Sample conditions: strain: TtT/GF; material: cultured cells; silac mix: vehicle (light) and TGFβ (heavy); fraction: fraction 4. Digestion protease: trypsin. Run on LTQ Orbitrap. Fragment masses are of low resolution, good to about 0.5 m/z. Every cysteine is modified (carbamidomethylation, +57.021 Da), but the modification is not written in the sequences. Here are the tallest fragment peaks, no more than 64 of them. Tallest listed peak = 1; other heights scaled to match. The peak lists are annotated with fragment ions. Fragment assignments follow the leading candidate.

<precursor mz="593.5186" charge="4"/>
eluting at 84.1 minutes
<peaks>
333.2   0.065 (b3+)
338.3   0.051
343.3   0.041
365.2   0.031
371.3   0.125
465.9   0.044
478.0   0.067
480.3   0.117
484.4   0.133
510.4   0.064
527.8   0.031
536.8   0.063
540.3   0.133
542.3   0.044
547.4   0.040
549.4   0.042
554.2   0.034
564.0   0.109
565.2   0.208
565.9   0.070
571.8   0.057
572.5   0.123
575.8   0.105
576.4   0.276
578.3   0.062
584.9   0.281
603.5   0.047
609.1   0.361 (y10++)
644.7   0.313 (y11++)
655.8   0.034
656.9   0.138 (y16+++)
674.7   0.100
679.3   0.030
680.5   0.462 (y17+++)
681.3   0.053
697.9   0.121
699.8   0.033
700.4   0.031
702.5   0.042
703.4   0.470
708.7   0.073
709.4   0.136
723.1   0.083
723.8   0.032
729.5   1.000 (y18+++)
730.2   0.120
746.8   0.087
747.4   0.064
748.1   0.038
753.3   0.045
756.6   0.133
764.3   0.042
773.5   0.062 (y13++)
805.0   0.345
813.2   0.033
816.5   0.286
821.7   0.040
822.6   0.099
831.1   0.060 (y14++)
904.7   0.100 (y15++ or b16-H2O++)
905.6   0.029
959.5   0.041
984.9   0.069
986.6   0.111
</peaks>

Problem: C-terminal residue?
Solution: Arginine [R].

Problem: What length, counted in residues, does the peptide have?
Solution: 20 residues long.

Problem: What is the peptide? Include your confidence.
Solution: {"NAFACFDEEASGFIHEDHLR(+6.02)": "99%"}

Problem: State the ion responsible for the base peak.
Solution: mz=729.5; ion=y18+++; description=the last 18 residues (FACFDEEASGFIHEDHLR), charge 3+

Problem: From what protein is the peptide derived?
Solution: Myosin regulatory light polypeptide 9 (Myl9, Q9CQ19), residues 105 to 124.